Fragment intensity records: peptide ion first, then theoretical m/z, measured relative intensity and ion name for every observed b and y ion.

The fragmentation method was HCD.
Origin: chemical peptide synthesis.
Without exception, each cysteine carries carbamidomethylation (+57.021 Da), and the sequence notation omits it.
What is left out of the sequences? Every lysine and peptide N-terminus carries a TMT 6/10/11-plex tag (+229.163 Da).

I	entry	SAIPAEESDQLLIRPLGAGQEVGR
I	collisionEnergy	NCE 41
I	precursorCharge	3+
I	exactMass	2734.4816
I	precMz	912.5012
m/z  rel_int  ion
175.119  23  y1
232.140  7  y2
317.202  39  b1
331.209  22  y3
388.239  100  b2
460.251  3  y4
492.267  1  y10(2+)
501.323  72  b3
570.318  2  y11(2+)
588.310  2  y5
598.376  1  b4
626.860  2  y12(2+)
645.331  4  y6
669.413  11  b5
683.402  2  y13(2+)
716.369  3  y7
739.944  3  y14(2+)
773.390  9  y8
798.456  11  b6
803.973  36  y15(2+)
861.487  1  y16(2+)
876.988  1  b14(2+)
886.474  3  y9
905.003  6  y17(2+)
927.498  5  b7
969.524  4  y18(2+)
983.527  38  y10
1014.531  1  b8
1034.045  1  y19(2+)
1069.564  2  y20(2+)
1118.090  17  y21(2+)
1129.557  7  b9
1174.632  2  y22(2+)
1210.151  2  y23(2+)
1252.682  2  b22(2+)
1257.616  3  b10
1281.192  1  b23(2+)

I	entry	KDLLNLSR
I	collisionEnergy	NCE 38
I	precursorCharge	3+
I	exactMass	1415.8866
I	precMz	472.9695
m/z  rel_int  ion
175.119  46  y1
262.151  5  y2
294.218  6  b1(2+)
351.731  100  b2(2+)
375.235  5  y3
408.273  34  b3(2+)
464.815  32  b4(2+)
489.278  12  y4
521.837  85  b5(2+)
578.379  13  b6(2+)
602.362  11  y5
621.895  16  b7(2+)
702.455  2  b2
715.446  28  y6
815.539  1  b3
830.473  7  y7
1042.666  1  b5

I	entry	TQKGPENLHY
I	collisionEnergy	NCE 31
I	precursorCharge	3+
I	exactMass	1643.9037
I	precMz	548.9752
m/z  rel_int  ion
182.081  2  y1
319.140  17  y2
408.771  4  b3(2+)
432.224  1  y3
437.282  7  b4(2+)
546.267  1  y4
550.329  20  b6(2+)
607.351  100  b7(2+)
663.893  100  b8(2+)
732.422  2  b9(2+)

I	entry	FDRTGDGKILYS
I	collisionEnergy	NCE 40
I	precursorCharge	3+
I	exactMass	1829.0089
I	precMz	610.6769
m/z  rel_int  ion
106.050  3  y1
269.113  20  y2
324.687  15  b3(2+)
377.239  9  b1
403.722  5  b5(2+)
426.773  5  y5(2+)
461.235  100  b6(2+)
489.746  4  b7(2+)
492.266  35  b2
648.367  7  b3
668.375  8  b8(2+)
669.883  11  y10(2+)
724.917  4  b9(2+)
781.459  3  b10(2+)
806.436  2  b5
909.561  19  y6
921.463  11  b6
978.484  9  b7
1081.609  3  y8
1182.657  4  y9

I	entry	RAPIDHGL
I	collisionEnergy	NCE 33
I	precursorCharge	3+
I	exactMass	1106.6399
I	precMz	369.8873
m/z  rel_int  ion
132.102  9  y1
189.123  6  y2
193.639  5  b1(2+)
229.158  1  b2(2+)
326.182  4  y3
334.226  2  b4(2+)
391.740  100  b5(2+)
441.209  2  y4
460.269  6  b6(2+)
488.780  6  b7(2+)
782.472  2  b5